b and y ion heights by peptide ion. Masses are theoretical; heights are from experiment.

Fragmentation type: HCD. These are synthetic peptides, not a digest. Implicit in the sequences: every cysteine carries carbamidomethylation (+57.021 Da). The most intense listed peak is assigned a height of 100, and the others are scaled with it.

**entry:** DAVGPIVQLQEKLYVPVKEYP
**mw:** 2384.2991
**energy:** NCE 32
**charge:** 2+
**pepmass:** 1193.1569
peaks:
m/z=116.071, I=12 [y1]
m/z=187.071, I=24 [b2]
m/z=279.134, I=21 [y2]
m/z=286.140, I=24 [b3]
m/z=343.161, I=25 [b4]
m/z=440.214, I=12 [b5]
m/z=536.271, I=56 [y4]
m/z=553.298, I=33 [b6]
m/z=635.340, I=15 [y5]
m/z=652.366, I=36 [b7]
m/z=732.393, I=100 [y6]
m/z=780.425, I=21 [b8]
m/z=831.461, I=17 [y7]
m/z=893.509, I=20 [b9]
m/z=1050.591, I=12 [y18 2+]
m/z=1054.094, I=36 [b19 2+]
m/z=1135.643, I=28 [y20 2+]
m/z=1150.610, I=7 [b11]
m/z=1391.789, I=9 [b13]
m/z=1653.921, I=13 [b15]
//

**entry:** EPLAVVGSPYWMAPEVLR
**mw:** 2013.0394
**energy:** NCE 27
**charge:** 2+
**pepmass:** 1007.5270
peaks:
m/z=411.224, I=15 [b4]
m/z=510.292, I=31 [b5]
m/z=609.361, I=19 [b6]
m/z=613.367, I=23 [y5]
m/z=666.382, I=7 [b7]
m/z=684.404, I=19 [y6]
m/z=753.414, I=12 [b8]
m/z=815.444, I=13 [y7]
m/z=1001.524, I=12 [y8]
m/z=1261.640, I=100 [y10]
m/z=1348.672, I=25 [y11]
m/z=1405.693, I=97 [y12]
m/z=1504.762, I=67 [y13]
m/z=1603.830, I=16 [y14]
m/z=1674.867, I=10 [y15]
//

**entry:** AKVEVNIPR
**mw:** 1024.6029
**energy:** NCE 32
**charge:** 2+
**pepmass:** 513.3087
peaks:
m/z=175.119, I=2 [y1]
m/z=200.139, I=39 [b2]
m/z=272.172, I=11 [y2]
m/z=299.208, I=15 [b3]
m/z=385.256, I=3 [y3]
m/z=428.250, I=4 [b4]
m/z=477.790, I=19 [y8 2+]
m/z=499.299, I=15 [y4]
m/z=527.319, I=3 [b5]
m/z=598.367, I=25 [y5]
m/z=727.410, I=61 [y6]
m/z=754.446, I=2 [b7]
m/z=826.478, I=100 [y7]
//

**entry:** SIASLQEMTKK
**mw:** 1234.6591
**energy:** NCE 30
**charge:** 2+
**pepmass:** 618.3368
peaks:
m/z=147.113, I=22 [y1]
m/z=201.123, I=52 [b2]
m/z=272.160, I=18 [b3]
m/z=359.193, I=3 [b4]
m/z=376.255, I=5 [y3]
m/z=439.244, I=5 [y7 2+]
m/z=482.760, I=11 [y8 2+]
m/z=507.296, I=3 [y4]
m/z=518.279, I=66 [y9 2+]
m/z=574.821, I=5 [y10 2+]
m/z=636.339, I=10 [y5]
m/z=764.397, I=27 [y6]
m/z=877.481, I=22 [y7]
m/z=964.513, I=43 [y8]
m/z=1035.550, I=100 [y9]
//

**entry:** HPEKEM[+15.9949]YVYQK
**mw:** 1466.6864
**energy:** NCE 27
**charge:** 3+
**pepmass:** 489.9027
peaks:
m/z=147.113, I=15 [y1]
m/z=235.119, I=7 [b2]
m/z=275.171, I=4 [y2]
m/z=311.153, I=1 [b5 2+]
m/z=384.671, I=1 [b6 2+]
m/z=438.235, I=11 [y3]
m/z=466.203, I=5 [b7 2+]
m/z=515.737, I=14 [b8 2+]
m/z=537.303, I=5 [y4]
m/z=552.773, I=6 [y8 2+]
m/z=597.268, I=10 [b9 2+]
m/z=617.295, I=5 [y9 2+]
m/z=621.299, I=1 [b5]
m/z=661.298, I=5 [b10 2+]
m/z=665.821, I=100 [y10 2+]
m/z=700.366, I=7 [y5]
m/z=847.402, I=2 [y6]
m/z=976.444, I=2 [y7]
m/z=1030.466, I=1 [b8]
m/z=1104.539, I=2 [y8]
//

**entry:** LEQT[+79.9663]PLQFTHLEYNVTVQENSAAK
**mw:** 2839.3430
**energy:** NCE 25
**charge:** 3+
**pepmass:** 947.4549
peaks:
m/z=747.363, I=2 [y7]
m/z=846.432, I=1 [y8]
m/z=897.909, I=2 [b14 2+]
m/z=902.447, I=1 [y16 2+]
m/z=947.479, I=100 [y9]
m/z=975.981, I=1 [y17 2+]
m/z=1145.079, I=4 [y20 2+]
//